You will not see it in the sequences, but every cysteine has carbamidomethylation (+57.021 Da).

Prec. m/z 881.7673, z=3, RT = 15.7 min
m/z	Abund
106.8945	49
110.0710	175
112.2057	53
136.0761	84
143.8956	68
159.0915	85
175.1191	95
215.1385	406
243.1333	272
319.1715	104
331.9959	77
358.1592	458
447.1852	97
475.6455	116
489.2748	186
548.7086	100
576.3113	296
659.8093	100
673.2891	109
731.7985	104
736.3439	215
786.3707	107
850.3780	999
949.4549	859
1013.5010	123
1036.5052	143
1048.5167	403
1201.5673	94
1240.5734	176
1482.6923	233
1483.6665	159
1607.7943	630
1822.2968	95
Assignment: IEDLWELHPSFDIVVNCSGLGSR (confidence 99%)
Modifications: only the fixed ones | Calculated monoisotopic mass: 2642.2799 Da | Precursor error: +0.1 ppm | Bonds covered: 13 of 22 | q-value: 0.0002 | Observed mass: 2642.280 Da | Stretches of unproven order: I1-E2, L4-E6, L7-H8, P9-D12, G19-L20, G21-S22
Annotation:
110.0710 H immonium
159.0915 W immonium
175.1191 y(1)
215.1385 a(2)
243.1333 b(2)
319.1715 y(3)
358.1592 b(3)
447.1852 internal-PSFD
489.2748 y(5)
576.3113 y(6)
736.3439 y(7)
786.3707 b(6)
850.3780 y(8)
949.4549 y(9)
1036.5052 b(8)
1048.5167 y(10)
1482.6923 b(12)
1607.7943 y(15)

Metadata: The protein sample was treated with trypsin for digestion. The instrument in this experiment was Orbitrap Fusion Lumos.